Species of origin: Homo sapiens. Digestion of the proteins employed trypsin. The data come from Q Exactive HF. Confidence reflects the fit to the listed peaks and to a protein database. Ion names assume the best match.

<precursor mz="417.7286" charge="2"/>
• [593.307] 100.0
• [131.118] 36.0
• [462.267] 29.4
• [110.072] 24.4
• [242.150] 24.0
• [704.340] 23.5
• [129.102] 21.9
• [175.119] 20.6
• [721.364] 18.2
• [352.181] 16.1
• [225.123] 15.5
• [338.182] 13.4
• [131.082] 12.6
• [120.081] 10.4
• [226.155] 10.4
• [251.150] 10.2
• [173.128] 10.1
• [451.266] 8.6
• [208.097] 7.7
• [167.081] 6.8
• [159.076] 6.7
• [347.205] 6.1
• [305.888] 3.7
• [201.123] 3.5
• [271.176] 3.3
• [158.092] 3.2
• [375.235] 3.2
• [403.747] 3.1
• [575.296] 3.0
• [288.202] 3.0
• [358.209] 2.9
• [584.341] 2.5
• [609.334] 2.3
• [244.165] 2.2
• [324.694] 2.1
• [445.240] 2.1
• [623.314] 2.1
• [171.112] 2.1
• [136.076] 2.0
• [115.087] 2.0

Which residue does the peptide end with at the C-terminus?
It is arginine (R).

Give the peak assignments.
* 593.307 = y5
* 462.267 = y4
* 242.150 = b2
* 704.340 = y6-NH3
* 175.119 = y1
* 721.364 = y6
* 352.181 = y6-H2O++
* 225.123 = b2-NH3
* 173.128 = internal SL-CO
* 201.123 = internal SL
* 271.176 = y2-NH3
* 158.092 = y1-NH3
* 375.235 = y3
* 575.296 = y5-H2O
* 288.202 = y2
* 358.209 = y3-NH3
* 445.240 = y4-NH3

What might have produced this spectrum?
* LQMSSLR: 99%

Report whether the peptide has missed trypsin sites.
No missed cleavages.

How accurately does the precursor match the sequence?
Error in ppm: -0.3 (calculated m/z 417.7287).